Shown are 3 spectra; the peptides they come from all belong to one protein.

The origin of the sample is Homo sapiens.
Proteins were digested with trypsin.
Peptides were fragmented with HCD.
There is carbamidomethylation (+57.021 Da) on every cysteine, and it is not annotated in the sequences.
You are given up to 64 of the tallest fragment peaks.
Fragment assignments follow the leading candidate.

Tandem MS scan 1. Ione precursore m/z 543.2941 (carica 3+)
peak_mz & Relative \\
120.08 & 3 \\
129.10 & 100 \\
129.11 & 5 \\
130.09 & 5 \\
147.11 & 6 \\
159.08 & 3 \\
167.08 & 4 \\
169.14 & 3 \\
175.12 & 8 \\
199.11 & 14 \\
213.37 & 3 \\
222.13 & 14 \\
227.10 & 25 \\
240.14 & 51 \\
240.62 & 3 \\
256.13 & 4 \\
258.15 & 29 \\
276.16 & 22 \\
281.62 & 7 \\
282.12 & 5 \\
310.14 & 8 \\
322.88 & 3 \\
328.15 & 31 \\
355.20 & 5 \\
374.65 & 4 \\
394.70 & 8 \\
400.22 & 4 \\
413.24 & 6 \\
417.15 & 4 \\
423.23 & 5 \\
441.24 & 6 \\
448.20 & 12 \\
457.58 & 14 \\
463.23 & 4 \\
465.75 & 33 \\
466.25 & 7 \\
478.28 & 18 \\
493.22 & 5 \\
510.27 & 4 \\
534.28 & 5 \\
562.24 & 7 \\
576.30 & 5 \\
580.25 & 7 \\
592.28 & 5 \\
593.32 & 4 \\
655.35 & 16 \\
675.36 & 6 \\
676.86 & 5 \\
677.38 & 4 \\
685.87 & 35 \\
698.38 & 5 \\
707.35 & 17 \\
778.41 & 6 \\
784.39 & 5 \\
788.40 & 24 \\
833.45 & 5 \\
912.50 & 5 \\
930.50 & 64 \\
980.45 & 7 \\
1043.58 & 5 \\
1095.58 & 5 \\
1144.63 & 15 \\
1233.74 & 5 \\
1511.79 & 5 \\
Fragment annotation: y1 (147.11); y2 (276.16); y4 (448.20); y5 (576.30); y6 (675.36); y8 (833.45); y9 (930.50); y9^2 (465.75); y10 (1043.58); y11 (1144.63); y13^2 (685.87); y13^3 (457.58); b2 (258.15); b3 (355.20); b6 (698.38); b13^2 (676.86); y1-H2O (129.10); y1-NH3 (130.09); y9-H2O (912.50); b2-H2O (240.14); b7-NH3 (778.41); internal SA (159.08); internal PQ(+0.98)-CO (199.11); internal PQ(+0.98) (227.10); internal PSA (256.13); internal PQ(+0.98)T-H2O (310.14); internal PQ(+0.98)T (328.15); internal VKGD (400.22); internal PQ(+0.98)TL (441.24)
Peptide matches:
1. EKPQ(+0.98)TLPSAVKGDEK (0.99)

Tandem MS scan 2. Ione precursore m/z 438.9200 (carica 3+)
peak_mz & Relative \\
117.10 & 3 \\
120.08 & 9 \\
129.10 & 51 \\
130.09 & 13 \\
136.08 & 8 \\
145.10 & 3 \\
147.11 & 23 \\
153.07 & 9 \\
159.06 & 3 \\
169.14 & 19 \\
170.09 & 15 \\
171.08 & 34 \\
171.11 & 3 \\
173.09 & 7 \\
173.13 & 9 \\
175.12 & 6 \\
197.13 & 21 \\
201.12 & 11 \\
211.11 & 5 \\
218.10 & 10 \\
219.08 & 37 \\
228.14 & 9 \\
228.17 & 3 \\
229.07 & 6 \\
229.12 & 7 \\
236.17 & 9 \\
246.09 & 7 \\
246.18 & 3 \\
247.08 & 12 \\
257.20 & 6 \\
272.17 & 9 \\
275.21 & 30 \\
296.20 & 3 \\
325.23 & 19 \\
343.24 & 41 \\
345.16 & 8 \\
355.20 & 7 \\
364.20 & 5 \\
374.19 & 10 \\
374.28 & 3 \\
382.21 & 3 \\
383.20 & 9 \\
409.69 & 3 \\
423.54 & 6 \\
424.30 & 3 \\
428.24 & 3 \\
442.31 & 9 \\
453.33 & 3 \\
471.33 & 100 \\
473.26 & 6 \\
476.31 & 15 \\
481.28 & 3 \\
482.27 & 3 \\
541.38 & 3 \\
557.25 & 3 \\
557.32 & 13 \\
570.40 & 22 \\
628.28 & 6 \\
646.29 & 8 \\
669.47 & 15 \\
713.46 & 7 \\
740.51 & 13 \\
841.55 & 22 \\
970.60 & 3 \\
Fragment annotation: y1 (147.11); y2 (275.21); y3 (374.28); y4 (471.33); y4^2 (236.17); y5 (570.40); y6 (669.47); y7 (740.51); y8 (841.55); y9 (970.60); b2 (246.09); b3 (345.16); b6 (646.29); y1-H2O (129.10); y1-NH3 (130.09); y2-H2O (257.20); y4-H2O (453.33); b2-NH3 (229.07); b5-H2O (557.25); b6-H2O (628.28); a2 (218.10); internal VVP (296.20); internal PVK (325.23); internal VPVK (424.30)
Peptide matches:
1. NMVQ(+0.98)TAVVPVKK (0.85)

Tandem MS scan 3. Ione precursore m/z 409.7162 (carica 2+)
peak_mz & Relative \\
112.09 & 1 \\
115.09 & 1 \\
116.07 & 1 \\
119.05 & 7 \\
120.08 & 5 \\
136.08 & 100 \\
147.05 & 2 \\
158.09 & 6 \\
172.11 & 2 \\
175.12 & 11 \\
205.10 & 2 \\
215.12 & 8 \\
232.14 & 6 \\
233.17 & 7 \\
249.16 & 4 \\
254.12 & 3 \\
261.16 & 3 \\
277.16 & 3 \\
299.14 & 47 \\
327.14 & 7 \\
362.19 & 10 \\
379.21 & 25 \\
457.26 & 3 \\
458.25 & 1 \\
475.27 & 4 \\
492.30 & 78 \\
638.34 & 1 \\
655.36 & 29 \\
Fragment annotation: y1 (175.12); y2 (232.14); y3 (379.21); y4 (492.30); y5 (655.36); b2 (327.14); y1-NH3 (158.09); y2-NH3 (215.12); y3-NH3 (362.19); y4-NH3 (475.27); y5-NH3 (638.34); a2 (299.14); internal FG (205.10); internal LF-CO (233.17); internal YL-CO (249.16); internal LF (261.16); internal YL (277.16); imm(R-NH3) (112.09); imm(F) (120.08); imm(Y) (136.08)
Peptide matches:
1. YYLFGR (0.99)

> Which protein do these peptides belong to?
Nuclear inhibitor of protein phosphatase 1 (PPP1R8, Q12972).

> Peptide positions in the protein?
YYLFGR (48-53), EKPQTLPSAVKGDEK (128-142), NMVQTAVVPVKK (224-235).

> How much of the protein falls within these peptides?
The protein has 351 residues and they cover 33 of them (9%).